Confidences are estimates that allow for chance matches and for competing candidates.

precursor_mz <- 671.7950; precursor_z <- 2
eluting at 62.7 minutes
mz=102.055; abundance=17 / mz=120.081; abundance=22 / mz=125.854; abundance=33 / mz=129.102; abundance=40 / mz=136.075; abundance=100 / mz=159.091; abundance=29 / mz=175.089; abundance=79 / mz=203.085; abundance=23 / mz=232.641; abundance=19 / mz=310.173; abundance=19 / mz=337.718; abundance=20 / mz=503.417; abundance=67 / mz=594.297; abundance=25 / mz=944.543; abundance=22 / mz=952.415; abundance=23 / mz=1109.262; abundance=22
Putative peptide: VCSTWGDFHYK, very likely, 90%
Modified residues: none
Elemental formula: C62H83N15O17S
Intensity explained: 64%
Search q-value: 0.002
Protein's organism: Homo sapiens
Measured neutral mass: 1341.575 Da
Stretches of unproven order: V1-C2, S3-T4, W5-D7, F8-H9, Y10-K11
Matched peaks: {"120.081": "immonium F", "129.102": "y1-H2O", "136.075": "immonium Y", "159.091": "immonium W", "175.089": "a2", "203.085": "b2", "310.173": "y2", "594.297": "y4", "952.415": "y7"}

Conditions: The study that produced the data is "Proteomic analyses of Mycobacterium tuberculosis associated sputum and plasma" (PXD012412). Species listed for the study: Mycobacterium tuberculosis and Homo sapiens. The sample: extract: FASP tryptic digest. Digestion protease: trypsin. Instrument: Q Exactive; fragmentation: HCD.